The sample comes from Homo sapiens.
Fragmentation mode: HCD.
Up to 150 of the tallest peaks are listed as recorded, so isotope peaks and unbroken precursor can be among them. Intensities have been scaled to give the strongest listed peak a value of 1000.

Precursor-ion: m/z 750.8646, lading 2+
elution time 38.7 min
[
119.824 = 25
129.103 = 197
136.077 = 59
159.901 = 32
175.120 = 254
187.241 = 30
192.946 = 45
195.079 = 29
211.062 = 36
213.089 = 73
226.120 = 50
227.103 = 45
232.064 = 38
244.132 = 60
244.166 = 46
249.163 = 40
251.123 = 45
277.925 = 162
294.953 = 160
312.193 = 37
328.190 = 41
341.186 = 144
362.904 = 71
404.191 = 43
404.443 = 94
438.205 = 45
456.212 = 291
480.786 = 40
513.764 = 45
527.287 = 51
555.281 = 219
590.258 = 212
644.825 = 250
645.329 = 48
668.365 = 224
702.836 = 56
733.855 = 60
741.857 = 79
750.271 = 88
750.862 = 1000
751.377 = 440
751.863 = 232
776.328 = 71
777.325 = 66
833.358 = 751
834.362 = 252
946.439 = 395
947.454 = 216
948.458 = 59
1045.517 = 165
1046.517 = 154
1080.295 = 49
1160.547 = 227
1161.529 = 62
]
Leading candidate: PDKDVLGWGENDR (very high, 99%)
Modifications: none | Formula: C64H97N19O23 | Intensity explained: 67% | Bond coverage: 9 of 12 | Precursor neutral mass: 1499.715 Da
Fragment matches:
175.120	y1
404.191	y3
590.258	y5
776.328	y6
833.358	y7
946.439	y8
1045.517	y9
1160.547	y10
644.825	y11++
213.089	b2
341.186	b3
456.212	b4
555.281	b5
668.365	b6
195.079	b2-H2O
438.205	b4-H2O
527.287	a5
741.857	parent-H2O++
750.862	parent++
244.132	DK internal
328.190	DVL internal
645.329	y11++ isotope
777.325	y6 isotope
834.362	y7 isotope
1046.517	y9 isotope